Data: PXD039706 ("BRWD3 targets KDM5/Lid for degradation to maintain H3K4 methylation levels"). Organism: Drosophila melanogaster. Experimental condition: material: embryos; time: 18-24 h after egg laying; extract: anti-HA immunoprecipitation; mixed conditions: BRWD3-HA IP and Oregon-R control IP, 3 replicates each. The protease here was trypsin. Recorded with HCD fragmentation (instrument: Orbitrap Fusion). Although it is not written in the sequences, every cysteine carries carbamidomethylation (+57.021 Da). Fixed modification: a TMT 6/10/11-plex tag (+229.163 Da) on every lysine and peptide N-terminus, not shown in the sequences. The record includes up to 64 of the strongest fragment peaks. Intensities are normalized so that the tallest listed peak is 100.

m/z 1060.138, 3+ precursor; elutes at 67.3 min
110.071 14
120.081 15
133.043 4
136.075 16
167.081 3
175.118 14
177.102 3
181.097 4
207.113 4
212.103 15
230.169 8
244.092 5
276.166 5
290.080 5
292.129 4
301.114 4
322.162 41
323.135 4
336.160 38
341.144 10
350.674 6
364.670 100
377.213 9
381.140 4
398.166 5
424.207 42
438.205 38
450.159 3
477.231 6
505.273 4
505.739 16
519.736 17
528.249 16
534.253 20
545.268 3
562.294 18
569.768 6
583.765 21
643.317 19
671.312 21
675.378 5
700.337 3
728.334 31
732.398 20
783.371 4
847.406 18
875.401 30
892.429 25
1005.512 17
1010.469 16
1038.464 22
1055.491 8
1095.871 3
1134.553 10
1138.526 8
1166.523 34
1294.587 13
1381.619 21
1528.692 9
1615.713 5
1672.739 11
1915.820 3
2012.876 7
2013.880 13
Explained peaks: 175.12 [y1 +R] | 276.17 [y2 +T] | 377.21 [y3 +T] | 505.27 [y4 +Q] | 562.29 [y5 +G] | 675.38 [y6 +L] | 732.40 [y7 +G] | 892.43 [y8 +C] | 1005.51 [y9 +L] | 1134.55 [y10 +E] | 1294.59 [y11 +C] | 1381.62 [y12 +S] | 1528.69 [y13 +F] | 1615.71 [y14 +S] | 1672.74 [y15 +G] | 1915.82 [y17 +NE] | 2012.88 [y18 +P] | 477.23 [b2 +SC] | 534.25 [b3 +G] | 671.31 [b4 +H] | 336.16 [b4^2] | 728.33 [b5 +G] | 364.67 [b5^2] | 875.40 [b6 +F] | 438.21 [b6^2] | 1038.46 [b7 +Y] | 519.74 [b7^2] | 1166.52 [b8 +Q] | 583.77 [b8^2] | 545.27 [y5-NH3] | 643.32 [a4] | 700.34 [a5] | 847.41 [a6] | 1010.47 [a7] | 1138.53 [a8] | 212.10 [internal PN] | 244.09 [internal NE] | 290.08 [internal CE] | 292.13 [internal YQ] | 301.11 [internal NEG] | 323.14 [internal PNE-H2O] | 341.14 [internal PNE] | 398.17 [internal PNEG] | 110.07 [imm. H] | 120.08 [imm. F] | 133.04 [imm. C(cam)] | 136.08 [imm. Y] | 230.17 [tag ion] | 2013.88 [y18 isotope]
Sequences that fit:
1. SCGHGFYQPNEGSFSCELCGLGQTTR (confidence 99%)
Modified residues: only the fixed ones
Chemical formula: C130[13C]4H201N38[15N]O45S3
Calculated mass: 3177.3905 Da
Cleavages seen: 23 of 25
Protein's organism: Drosophila melanogaster
Order taken from the database: S1-C2, N10-E11